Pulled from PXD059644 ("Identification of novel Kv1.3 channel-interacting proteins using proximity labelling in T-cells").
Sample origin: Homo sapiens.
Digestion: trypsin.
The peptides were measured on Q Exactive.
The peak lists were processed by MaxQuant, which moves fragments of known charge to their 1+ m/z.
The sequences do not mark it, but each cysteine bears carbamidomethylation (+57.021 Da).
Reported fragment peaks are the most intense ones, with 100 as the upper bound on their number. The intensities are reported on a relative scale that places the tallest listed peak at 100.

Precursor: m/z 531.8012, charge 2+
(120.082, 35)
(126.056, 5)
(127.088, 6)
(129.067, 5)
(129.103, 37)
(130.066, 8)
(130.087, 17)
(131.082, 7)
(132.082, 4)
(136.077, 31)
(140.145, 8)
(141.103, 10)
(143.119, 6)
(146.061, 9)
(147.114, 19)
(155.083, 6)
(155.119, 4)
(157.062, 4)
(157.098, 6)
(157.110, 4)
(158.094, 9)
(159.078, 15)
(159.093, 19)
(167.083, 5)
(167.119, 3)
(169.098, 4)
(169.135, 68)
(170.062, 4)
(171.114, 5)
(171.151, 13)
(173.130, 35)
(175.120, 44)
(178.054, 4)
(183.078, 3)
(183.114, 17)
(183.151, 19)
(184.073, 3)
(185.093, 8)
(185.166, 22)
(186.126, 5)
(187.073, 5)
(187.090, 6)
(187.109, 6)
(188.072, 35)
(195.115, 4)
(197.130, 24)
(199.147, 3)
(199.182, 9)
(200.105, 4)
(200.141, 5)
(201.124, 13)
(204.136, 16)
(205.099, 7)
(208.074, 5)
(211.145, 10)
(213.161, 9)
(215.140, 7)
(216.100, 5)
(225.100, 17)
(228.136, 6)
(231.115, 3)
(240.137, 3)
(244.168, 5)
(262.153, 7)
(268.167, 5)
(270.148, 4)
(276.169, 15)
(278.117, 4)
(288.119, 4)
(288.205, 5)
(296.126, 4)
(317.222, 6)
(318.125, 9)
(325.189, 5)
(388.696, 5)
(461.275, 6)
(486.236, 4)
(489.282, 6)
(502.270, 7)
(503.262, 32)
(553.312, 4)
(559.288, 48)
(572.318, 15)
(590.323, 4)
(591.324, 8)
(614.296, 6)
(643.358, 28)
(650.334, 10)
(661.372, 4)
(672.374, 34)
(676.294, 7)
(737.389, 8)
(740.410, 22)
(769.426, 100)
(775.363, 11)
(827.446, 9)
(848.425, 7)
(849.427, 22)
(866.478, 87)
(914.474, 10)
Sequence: PVPPLGPETR 99%
PTMs: none
Calculated mass: 1061.5869 Da
Share of listed intensity explained: 34%
Bond coverage: 7 of 9
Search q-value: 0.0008
From protein: Ral GTPase-activating protein subunit beta (RALGAPB, Q86X10)
Location: 1333-1342
Measured neutral mass: 1061.588 Da
Explained peaks:
| m/z | ion |
|---|---|
| 157.110 | y1-H2O+ |
| 158.094 | y1-NH3+ |
| 169.135 | a2+ |
| 175.120 | y1+ |
| 197.130 | b2+ |
| 268.167 | internal PLG |
| 276.169 | y2+ |
| 502.270 | y4+ |
| 559.288 | y5+ |
| 672.374 | y6+ |
| 769.426 | y7+ |
| 866.478 | y8+ |